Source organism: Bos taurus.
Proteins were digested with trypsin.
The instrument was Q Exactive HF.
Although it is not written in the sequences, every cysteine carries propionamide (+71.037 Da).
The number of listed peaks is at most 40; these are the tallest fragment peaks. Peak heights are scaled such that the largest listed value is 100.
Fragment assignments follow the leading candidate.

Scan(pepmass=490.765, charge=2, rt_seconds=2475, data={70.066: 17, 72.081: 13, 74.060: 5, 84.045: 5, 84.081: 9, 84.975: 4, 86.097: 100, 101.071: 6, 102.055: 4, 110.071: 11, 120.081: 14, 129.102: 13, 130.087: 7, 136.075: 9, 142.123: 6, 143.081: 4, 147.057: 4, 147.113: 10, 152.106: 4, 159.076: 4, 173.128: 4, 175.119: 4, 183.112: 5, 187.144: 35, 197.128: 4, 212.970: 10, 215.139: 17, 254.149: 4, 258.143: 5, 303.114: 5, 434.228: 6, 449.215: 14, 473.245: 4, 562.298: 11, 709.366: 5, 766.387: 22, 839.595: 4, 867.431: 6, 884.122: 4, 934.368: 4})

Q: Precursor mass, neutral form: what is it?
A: 979.515 Da = 2 × (m/z − 1.00728).

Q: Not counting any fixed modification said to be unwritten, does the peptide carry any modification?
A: Nope.

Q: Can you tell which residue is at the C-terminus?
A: Lysine, K.

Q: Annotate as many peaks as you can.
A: 147.113 (y1), 449.215 (y3), 562.298 (y4), 709.366 (y5), 766.387 (y6), 867.431 (y7), 434.228 (y7^2+), 215.139 (b2), 129.102 (y1-H2O), 130.087 (y1-NH3), 258.143 (y2-NH3), 197.128 (b2-H2O), 254.149 (b3-H2O), 187.144 (a2), 159.076 (int. TG), 74.060 (imm(T)), 84.045 (imm(Q-NH3)), 84.081 (imm(K-NH3)), 86.097 (imm(L/I)), 101.071 (imm(Q)), 120.081 (imm(F))

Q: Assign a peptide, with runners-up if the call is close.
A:
- LTGFLCQK [0.99]